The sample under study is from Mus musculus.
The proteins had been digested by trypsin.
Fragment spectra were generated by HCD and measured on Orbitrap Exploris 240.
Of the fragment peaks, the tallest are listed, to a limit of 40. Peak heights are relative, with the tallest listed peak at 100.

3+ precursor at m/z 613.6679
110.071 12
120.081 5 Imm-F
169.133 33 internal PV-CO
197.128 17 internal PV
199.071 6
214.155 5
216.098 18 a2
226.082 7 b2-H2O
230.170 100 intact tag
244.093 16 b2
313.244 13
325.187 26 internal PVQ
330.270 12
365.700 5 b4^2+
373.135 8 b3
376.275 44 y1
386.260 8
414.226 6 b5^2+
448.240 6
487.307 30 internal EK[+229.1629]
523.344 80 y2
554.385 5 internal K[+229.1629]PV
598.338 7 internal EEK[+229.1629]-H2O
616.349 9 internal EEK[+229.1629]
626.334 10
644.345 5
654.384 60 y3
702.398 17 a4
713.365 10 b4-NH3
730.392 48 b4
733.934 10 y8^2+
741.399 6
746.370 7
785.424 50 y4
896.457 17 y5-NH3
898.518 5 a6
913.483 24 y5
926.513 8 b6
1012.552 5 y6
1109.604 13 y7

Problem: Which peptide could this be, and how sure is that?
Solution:
- NEEK[+229.1629]PVQMMFK[+229.1629]: 99%